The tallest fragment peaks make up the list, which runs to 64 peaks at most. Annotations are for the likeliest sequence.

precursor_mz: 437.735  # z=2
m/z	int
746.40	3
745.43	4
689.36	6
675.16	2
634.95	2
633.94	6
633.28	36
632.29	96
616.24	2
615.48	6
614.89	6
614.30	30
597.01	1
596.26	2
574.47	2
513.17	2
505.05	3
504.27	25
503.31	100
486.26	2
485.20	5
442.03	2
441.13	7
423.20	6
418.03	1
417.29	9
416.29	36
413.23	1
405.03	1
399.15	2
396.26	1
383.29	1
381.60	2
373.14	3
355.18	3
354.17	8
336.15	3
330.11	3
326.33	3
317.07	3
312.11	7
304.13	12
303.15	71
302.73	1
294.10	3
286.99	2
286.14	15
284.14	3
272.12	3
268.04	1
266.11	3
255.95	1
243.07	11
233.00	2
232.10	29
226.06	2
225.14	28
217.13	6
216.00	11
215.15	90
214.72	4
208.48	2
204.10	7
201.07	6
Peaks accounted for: y2 (232.10), y3 (303.15), y4 (416.29), y5 (503.31), y6 (632.29), y7 (745.43), y7(2+) (373.14), b2 (243.07), y3-17 (286.14), y5-18 (485.20), y6-18 (614.30), b2-18 (225.14), b3-18 (354.17), b4-18 (441.13), a2 (215.15), b3-18 isotope (355.18), y4 isotope (417.29), b4-18 isotope (442.03), y5 isotope (504.27), y6 isotope (633.28), y7 isotope (746.40)
First choice: ELESLAGR
Confidence: near certain, 99%
Modified residues: none
Elemental formula: C36H63N11O14
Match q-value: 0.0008
Observed mass: 873.455 Da
Residues whose order the peaks leave open: G7-R8

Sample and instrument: The sample material stems from Arabidopsis thaliana. Sample conditions: genotype: DCS5 overexpression (YFP tag); treatment: immunoprecipitation bait DCS5 (YFP tag). The peptides result from digestion with trypsin. How were the spectra acquired? On Orbitrap Fusion, using HCD. Fragment tolerance: 0.5 m/z.